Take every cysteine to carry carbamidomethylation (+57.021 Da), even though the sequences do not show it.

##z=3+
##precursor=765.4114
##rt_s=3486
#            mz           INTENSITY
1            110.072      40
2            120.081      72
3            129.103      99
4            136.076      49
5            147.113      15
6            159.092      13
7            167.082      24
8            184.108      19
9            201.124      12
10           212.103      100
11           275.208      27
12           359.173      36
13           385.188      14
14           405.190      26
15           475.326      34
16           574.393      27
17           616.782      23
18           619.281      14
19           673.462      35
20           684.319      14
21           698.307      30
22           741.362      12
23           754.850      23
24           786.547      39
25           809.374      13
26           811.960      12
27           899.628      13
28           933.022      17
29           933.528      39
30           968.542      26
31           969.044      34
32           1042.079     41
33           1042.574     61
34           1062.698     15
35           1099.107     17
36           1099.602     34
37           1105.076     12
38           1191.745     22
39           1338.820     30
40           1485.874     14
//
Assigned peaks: 147.113 [y1], 275.208 [y2], 475.326 [y4], 574.393 [y5], 673.462 [y6], 786.547 [y7], 899.628 [y8], 1062.698 [y9], 1191.745 [y10], 1338.820 [y11], 1485.874 [y12], 811.960 [y13^2], 933.022 [y16^2], 968.542 [y17^2], 1042.079 [y18^2], 1099.107 [y19^2], 212.103 [b2], 359.173 [b3], 809.374 [b8], 405.190 [b8^2], 616.782 [b11^2], 698.307 [b12^2], 754.850 [b13^2], 129.103 [y1-18], 184.108 [a2], 201.124 [SL internal], 110.072 [Imm-H], 120.081 [Imm-F], 136.076 [Imm-Y], 969.044 [y17^2 iso1], 1042.574 [y18^2 iso1], 1099.602 [y19^2 iso1]
Suggested sequence: PNFAGGQHFFEYLLVVSLKK - 90%
Mods: none; Error: -5.9 ppm; Explained intensity: 88%; Source protein: DENN domain-containing protein 2D (DENND2D, Q9H6A0); Position in protein: 45-64; Protein's organism: Homo sapiens; Residues the ladder does not order: G5-Q7, S17-L18

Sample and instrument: Origin (species): Homo sapiens. Fragment ions were generated by HCD.